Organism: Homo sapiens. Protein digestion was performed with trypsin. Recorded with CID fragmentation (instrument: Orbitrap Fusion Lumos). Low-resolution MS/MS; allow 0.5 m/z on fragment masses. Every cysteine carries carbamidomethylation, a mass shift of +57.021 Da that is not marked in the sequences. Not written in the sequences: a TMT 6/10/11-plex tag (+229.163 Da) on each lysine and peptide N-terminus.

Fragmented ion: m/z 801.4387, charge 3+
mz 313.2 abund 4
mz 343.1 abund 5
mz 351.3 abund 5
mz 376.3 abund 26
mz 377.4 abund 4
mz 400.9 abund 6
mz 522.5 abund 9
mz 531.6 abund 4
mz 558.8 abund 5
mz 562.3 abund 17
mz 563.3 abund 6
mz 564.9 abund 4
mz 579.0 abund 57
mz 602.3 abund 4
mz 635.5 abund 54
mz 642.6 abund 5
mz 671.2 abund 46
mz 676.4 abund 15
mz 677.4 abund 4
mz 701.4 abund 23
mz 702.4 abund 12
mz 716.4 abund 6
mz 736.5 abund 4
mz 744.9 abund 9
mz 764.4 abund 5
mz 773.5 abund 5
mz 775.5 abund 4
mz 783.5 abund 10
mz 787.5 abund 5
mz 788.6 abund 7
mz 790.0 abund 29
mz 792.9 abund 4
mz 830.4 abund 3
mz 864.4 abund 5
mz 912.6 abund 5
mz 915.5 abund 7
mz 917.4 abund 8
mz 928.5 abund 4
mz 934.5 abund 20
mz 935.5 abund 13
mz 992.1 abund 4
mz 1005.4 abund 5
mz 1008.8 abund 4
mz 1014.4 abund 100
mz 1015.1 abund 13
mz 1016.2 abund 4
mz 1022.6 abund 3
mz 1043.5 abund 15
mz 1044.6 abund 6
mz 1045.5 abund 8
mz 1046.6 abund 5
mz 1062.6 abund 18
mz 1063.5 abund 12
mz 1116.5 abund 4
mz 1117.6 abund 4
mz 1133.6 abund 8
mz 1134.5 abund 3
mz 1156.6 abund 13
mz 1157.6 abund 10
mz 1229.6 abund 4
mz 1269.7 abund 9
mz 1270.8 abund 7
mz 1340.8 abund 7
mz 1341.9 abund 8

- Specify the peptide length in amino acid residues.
  Peptide length = 17 residues.

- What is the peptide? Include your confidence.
  #1 EATAVVDQILAQEENWK (0.99)

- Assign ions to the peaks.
  1014.4 is b16^2; 579.0 is b9^2; 635.5 is b10^2; 671.2 is b11^2; 376.3 is y1; 701.4 is b5; 934.5 is y5; 1062.6 is y6; 562.3 is y2; 1043.5 is b8; 676.4 is y3; 1156.6 is b9; 935.5 is y5 13C; 702.4 is b5 13C; 1063.5 is y6 13C; 1157.6 is b9 13C; 1269.7 is b10; 522.5 is b8^2; 917.4 is y5-17; 1045.5 is y6-17; 1133.6 is y7; 1270.8 is b10 13C; 1340.8 is b11; 915.5 is b7; 563.3 is y2 13C; 787.5 is y4-18; 1046.6 is y6-17 13C; 602.3 is b4; 792.9 is y11-18^2; 377.4 is y1 13C; 677.4 is y3 13C; 1229.6 is y8-17; 1116.5 is y7-17; 1022.6 is y16^2; 1134.5 is y7 13C